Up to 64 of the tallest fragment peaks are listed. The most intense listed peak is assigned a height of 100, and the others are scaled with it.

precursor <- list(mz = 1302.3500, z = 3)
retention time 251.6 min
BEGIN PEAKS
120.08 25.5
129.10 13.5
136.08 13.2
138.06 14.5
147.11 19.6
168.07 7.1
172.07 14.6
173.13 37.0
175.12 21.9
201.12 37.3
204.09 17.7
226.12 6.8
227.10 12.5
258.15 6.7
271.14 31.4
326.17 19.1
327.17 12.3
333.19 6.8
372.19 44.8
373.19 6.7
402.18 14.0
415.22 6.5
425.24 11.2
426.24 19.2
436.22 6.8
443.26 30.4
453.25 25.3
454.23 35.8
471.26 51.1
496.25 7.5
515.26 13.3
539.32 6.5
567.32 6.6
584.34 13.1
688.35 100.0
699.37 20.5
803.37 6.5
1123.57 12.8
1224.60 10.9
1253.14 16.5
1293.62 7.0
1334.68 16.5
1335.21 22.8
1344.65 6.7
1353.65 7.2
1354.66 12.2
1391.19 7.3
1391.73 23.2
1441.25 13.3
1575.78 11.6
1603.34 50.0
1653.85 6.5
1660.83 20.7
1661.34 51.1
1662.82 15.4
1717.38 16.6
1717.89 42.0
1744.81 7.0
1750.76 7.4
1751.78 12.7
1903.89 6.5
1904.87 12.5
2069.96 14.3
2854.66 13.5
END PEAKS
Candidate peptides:
- SLGNVIDPLDVIYGISLQGLHNQLLNSNLDPSEVEK as its M+1 isotope (more likely than not)
- SLGNVIDPLDVIYGISLQGLHN(deam)QLLNSNLDPSEVEK (less likely)
Identified fragments (first sequence): {"688.35": "y6", "1661.34": "y30(2+)+i", "471.26": "b5", "1603.34": "y29(2+)", "372.19": "b4", "1717.89": "y31(2+)+i", "201.12": "b2", "173.13": "a2", "454.23": "b5-NH3", "271.14": "int. GNV", "443.26": "a5", "453.25": "b5-H2O", "1660.83": "y30(2+)", "699.37": "b7", "147.11": "y1", "326.17": "int. IDP", "1717.38": "y31(2+)", "1253.14": "y23(2+)", "1334.68": "y24(2+)", "172.07": "int. GN", "129.10": "y1-H2O", "136.08": "imm(Y)", "584.34": "b6", "1344.65": "y12", "258.15": "b3", "567.32": "b6-NH3", "803.37": "y7"}

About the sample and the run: Species of origin: Homo sapiens. Experimental condition: material: cells; extract: HLA class I bound peptides (immunoprecipitation); fraction: SCX fraction 2. Ions fragmented via HCD.